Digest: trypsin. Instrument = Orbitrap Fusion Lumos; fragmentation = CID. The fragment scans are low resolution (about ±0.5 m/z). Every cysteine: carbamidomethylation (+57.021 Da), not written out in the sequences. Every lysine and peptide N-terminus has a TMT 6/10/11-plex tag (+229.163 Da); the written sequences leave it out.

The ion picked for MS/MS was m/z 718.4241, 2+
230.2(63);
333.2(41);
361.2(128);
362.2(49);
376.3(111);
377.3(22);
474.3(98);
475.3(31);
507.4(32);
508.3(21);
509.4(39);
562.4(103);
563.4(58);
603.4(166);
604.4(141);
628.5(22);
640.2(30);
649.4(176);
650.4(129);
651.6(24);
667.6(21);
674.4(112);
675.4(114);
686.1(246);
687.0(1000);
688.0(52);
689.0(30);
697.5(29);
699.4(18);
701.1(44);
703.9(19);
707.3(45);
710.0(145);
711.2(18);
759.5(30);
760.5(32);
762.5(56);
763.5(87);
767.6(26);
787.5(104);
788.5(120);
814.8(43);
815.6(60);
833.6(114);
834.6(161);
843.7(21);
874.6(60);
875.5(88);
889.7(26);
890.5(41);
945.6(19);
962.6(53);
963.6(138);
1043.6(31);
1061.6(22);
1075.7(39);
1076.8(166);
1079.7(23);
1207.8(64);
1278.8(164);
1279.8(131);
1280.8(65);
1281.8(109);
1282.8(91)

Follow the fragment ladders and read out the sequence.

Precursor record: m/z 718.4241 | charge 2+ | neutral mass 1434.834 Da.

y series | from C-terminus | start H2O + H+ (19.018):
y1 376.3: +357.3 = K(+229.16)
y2 562.4: +186.1 = W
y3 649.4: +87.0 = S
y4 762.5: +113.1 = L/I
y5 833.6: +71.1 = A
y6 962.6: +129.0 = E
y7 1075.7: +113.1 = L/I
Delta (MH+ - last y): 360.1 = M with the terminal +229.16

Reading from the N-terminal end, the b series starts at a proton (1.007):
b1 361.2: +360.2 = M with the terminal +229.16
b2 474.3: +113.1 = L/I
b3 603.4: +129.1 = E
b4 674.4: +71.0 = A
b5 787.5: +113.1 = L/I
b6 874.6: +87.1 = S
Whole peptide (MH+, less water) minus the last b ion: 543.2 = a gap that may be K(+229.16) + W (this step gives no order)

The matched peptide is MLEALSWK, calculated mass 1434.831 Da. Telling L from I takes more than these masses.

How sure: 0.99
Annotated peaks: y1 376.3; y2 562.4; y3 649.4; y4 762.5; y5 833.6; y6 962.6; y7 1075.7; b1 361.2; b2 474.3; b3 603.4; b4 674.4; b5 787.5; b6 874.6; y5-H2O 815.6; y6-NH3 945.6; b7-NH3 1043.6; a1 333.2; a5 759.5; y1 M+1 377.3; b2 M+1 475.3